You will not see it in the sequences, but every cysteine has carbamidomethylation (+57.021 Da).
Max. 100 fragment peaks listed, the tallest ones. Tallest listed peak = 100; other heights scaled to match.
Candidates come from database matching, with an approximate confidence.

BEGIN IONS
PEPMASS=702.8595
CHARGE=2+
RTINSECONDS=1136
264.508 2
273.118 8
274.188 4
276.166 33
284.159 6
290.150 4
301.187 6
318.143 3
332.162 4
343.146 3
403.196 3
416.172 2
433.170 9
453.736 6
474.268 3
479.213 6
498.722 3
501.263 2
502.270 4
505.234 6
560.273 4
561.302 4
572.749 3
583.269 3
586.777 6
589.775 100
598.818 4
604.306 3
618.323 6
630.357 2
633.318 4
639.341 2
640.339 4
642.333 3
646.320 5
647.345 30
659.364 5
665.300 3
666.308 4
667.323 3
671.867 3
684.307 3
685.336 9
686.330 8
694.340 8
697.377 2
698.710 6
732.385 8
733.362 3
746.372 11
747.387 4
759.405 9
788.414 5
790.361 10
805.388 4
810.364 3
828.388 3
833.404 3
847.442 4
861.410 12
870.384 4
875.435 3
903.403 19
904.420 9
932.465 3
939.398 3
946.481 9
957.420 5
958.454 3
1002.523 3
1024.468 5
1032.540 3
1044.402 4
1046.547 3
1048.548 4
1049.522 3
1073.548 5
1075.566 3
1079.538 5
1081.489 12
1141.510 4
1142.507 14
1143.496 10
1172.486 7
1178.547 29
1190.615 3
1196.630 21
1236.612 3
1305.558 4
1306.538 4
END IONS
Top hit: ILPGYDQINDTR
Probability correct: 99%
Modifications: none
Monoisotopic mass: 1403.7045 Da
Precursor error: -0.0 ppm
Backbone bonds with an ion: 9 of 11
From protein: Tat (Twin-arginine translocation) pathway signal sequence domain protein (MXAN_1003, Q1DDK9)
Protein's organism: Myxococcus xanthus
Neutral mass: 1403.704 Da
Residues whose order the peaks leave open: N9-D10, T11-R12
What each peak is: 276.17 [y2], 505.23 [y4], 618.32 [y5], 746.37 [y6], 861.41 [y7], 1024.47 [y8], 1081.49 [y9], 1178.55 [y10], 589.78 [y10^2], 646.32 [y11^2], 694.34 [p-17^2], 318.14 [int. PGY], 433.17 [int. PGYD]

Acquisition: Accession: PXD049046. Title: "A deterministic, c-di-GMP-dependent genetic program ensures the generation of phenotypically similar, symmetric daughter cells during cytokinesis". The analysed material came from Myxococcus xanthus. The sample: material: cells; treatment: biotin 100 µM and cephalexin 35 µg/ml; time: 4 h; medium: 1% CTT liquid medium; extract: streptavidin enrichment of biotinylated proteins, on-bead tryptic digest. Digestion enzyme: trypsin. Precursors were fragmented using HCD; instrument: Orbitrap Exploris 480.